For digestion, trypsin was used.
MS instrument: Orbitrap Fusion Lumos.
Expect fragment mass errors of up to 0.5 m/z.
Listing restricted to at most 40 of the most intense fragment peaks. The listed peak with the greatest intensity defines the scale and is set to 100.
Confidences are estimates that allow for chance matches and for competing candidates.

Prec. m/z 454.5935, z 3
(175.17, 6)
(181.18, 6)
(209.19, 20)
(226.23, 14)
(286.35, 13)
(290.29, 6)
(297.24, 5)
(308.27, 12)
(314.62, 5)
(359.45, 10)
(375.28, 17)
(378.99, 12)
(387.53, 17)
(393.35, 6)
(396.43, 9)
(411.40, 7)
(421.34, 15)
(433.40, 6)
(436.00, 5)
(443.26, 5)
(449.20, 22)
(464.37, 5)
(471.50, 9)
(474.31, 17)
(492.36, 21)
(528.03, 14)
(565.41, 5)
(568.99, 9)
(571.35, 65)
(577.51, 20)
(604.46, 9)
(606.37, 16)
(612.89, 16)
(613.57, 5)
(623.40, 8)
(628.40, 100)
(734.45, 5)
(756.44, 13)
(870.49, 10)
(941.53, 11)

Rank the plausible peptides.
HAVLANKGPVAER
Confidence in the match: secure, 99%
Alternative assignments: -

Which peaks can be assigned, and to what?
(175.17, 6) [y1]
(181.18, 6) [a2]
(209.19, 20) [b2]
(226.23, 14) [?]
(286.35, 13) [y5(2+)]
(290.29, 6) [b3-H2O]
(297.24, 5) [?]
(308.27, 12) [b3]
(314.62, 5) [?]
(359.45, 10) [?]
(375.28, 17) [y3]
(378.99, 12) [y7(2+)]
(387.53, 17) [?]
(393.35, 6) [a4]
(396.43, 9) [b8(2+)]
(411.40, 7) [?]
(421.34, 15) [b4]
(433.40, 6) [?]
(436.00, 5) [?]
(443.26, 5) [?]
(449.20, 22) [?]
(464.37, 5) [a5]
(471.50, 9) [y9(2+)]
(474.31, 17) [y4]
(492.36, 21) [b5]
(528.03, 14) [y10(2+)]
(565.41, 5) [?]
(568.99, 9) [?]
(571.35, 65) [y5]
(577.51, 20) [y11(2+)]
(604.46, 9) [?]
(606.37, 16) [b6]
(612.89, 16) [y12(2+)]
(613.57, 5) [?]
(623.40, 8) [?]
(628.40, 100) [y6]
(734.45, 5) [b7]
(756.44, 13) [y7]
(870.49, 10) [y8]
(941.53, 11) [y9]

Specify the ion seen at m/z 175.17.
Ion y1 is the peak at m/z 175.17: the last residue (R), charge 1+.